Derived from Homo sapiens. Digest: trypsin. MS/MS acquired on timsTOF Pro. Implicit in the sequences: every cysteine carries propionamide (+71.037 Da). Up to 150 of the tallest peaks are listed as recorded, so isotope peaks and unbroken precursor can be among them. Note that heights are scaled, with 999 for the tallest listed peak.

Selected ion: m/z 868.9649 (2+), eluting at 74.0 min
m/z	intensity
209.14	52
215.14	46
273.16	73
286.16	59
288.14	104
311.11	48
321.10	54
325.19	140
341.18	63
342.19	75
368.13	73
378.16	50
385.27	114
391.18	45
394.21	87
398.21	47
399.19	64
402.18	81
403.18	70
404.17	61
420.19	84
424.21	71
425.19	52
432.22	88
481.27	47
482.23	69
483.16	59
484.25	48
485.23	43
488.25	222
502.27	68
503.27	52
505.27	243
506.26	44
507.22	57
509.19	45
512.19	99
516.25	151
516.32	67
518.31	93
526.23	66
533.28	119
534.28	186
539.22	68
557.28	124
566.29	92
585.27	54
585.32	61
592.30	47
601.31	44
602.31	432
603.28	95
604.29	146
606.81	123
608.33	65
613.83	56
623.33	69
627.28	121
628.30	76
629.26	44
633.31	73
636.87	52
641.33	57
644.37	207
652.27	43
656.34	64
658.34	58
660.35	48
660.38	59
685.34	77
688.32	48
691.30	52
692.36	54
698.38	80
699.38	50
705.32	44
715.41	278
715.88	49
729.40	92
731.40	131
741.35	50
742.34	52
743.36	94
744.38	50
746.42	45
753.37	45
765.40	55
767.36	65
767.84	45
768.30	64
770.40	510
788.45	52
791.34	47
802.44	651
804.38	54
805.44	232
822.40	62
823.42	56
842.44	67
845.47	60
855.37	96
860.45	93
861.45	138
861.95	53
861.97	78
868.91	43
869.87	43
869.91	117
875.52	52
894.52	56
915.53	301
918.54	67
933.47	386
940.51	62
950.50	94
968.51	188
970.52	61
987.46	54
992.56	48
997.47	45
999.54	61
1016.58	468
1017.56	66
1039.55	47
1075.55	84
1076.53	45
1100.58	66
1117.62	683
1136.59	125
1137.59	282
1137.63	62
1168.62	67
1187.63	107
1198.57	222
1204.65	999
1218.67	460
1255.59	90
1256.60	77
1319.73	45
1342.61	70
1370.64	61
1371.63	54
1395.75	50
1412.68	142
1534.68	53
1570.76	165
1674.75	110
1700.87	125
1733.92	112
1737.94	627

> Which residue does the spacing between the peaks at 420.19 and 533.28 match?
Taking the difference yields 113.09, in agreement with leucine or isoleucine (L/I), residue mass 113.08.

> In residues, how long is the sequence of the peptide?
The peptide is 16 residues long.

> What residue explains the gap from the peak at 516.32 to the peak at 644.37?
For a gap of 128.05, the match is glutamine (Q), with residue mass 128.06.

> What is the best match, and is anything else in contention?
GFTNLSTTLSAQELVR, secure

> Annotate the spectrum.
* 516.32 = y4
* 644.37 = y5 +Q
* 715.41 = y6 +A
* 802.44 = y7 +S
* 915.53 = y8 +L
* 1016.58 = y9 +T
* 1117.62 = y10 +T
* 1204.65 = y11 +S
* 420.19 = b4
* 533.28 = b5 +L
* 822.40 = b8 +STT
* 698.38 = y6-NH3
* 999.54 = y9-NH3
* 1100.58 = y10-NH3
* 1187.63 = y11-NH3
* 288.14 = b3-H2O
* 402.18 = b4-H2O
* 516.25 = b5-NH3
* 603.28 = b6-NH3
* 804.38 = b8-H2O
* 1075.55 = b11-H2O
* 1076.53 = b11-NH3
* 505.27 = a5
* 860.45 = parent-NH3(2+)

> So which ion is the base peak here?
m/z 1204.65 is labelled y11, which refers to the last 11 residues (STTLSAQELVR), charge 1+.

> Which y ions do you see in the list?
y4, y5, y6, y7, y8, y9, y10 and y11.

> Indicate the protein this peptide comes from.
Adenylate cyclase type 8 (ADCY8, P40145), residues 422 to 437.

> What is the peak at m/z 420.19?
That's b4 at m/z 420.19, in other words the first 4 residues (GFTN), charge 1+.